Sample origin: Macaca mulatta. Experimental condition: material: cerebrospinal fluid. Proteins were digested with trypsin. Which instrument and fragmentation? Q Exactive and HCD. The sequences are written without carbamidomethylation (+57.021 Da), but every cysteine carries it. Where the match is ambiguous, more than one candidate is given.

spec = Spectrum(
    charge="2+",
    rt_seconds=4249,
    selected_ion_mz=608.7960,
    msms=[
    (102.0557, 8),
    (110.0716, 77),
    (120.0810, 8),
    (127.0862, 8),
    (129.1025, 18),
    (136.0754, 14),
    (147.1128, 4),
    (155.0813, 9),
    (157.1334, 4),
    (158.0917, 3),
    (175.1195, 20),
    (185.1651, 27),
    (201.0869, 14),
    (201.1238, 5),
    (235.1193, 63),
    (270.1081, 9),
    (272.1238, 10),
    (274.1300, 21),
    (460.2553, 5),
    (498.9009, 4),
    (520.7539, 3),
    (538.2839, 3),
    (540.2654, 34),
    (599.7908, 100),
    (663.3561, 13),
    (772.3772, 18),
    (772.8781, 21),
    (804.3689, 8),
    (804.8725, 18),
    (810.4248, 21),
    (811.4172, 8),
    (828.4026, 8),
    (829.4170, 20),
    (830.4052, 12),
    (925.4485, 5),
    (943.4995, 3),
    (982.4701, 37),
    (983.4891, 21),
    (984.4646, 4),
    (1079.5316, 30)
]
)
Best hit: HPGDFGNFAVR - almost certain
Elemental formula: C55H77N17O15 | Calculated mass: 1215.5785 Da | Precursor mass error: -0.9 ppm | Explained intensity: 64% | Cleavages seen: 6 of 10 | Protein match: Superoxide dismutase [Cu-Zn] (SOD3, H9FYU6) | Position in protein: 142-152 | Observed mass: 1215.577 Da
Fragment annotation: 175.12 y1; 663.36 y6; 810.42 y7; 925.45 y8; 982.47 y9; 1079.53 y10; 540.27 y10²⁺; 235.12 b2; 158.09 y1-NH3; 274.13 b3-H2O; 599.79 prec-H2O²⁺; 127.09 internal PG-CO; 155.08 internal PG; 270.11 internal PGD; 110.07 Imm-H; 120.08 Imm-F